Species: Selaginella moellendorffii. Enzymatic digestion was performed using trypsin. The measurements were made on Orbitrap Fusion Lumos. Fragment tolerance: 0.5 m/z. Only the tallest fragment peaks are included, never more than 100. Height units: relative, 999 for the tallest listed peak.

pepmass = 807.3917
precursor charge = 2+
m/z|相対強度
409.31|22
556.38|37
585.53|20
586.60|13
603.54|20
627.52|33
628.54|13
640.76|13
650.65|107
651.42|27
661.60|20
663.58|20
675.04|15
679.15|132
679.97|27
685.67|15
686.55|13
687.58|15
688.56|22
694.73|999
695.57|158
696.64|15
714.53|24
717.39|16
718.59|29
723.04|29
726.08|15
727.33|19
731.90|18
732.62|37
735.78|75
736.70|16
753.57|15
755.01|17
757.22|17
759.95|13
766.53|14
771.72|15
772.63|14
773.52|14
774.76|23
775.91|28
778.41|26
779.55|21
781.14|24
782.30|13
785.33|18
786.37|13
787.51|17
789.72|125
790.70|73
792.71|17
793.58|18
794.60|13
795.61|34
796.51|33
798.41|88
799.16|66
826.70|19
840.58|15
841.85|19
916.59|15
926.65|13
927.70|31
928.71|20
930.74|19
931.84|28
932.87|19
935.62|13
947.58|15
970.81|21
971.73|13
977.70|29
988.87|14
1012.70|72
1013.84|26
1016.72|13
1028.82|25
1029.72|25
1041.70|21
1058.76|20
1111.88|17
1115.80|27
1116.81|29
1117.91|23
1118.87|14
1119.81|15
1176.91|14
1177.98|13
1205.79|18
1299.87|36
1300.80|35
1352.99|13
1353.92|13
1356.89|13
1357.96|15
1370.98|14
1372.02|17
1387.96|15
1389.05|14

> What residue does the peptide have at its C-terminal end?
Arginine, written R.

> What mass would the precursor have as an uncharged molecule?
1612.769 Da, which is the difference m/z − 1.00728 multiplied by 2.

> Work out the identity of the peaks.
  409.31 y3
  556.38 y4
  627.52 y5
  628.54 y5 M+1
  650.65 y11(2+)
  679.15 y12(2+)
  735.78 y13(2+)
  795.61 y6-18
  798.41 precursor-18(2+)
  927.70 y7
  928.71 y7 M+1
  1028.82 y8
  1041.70 b11-17
  1058.76 b11
  1115.80 y9
  1299.87 y11
  1300.80 y11 M+1

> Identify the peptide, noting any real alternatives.
1. GSLGPSSTNWAFFSR 99%

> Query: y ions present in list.
y3, y4, y5, y7, y8, y9, y11, y12 and y13.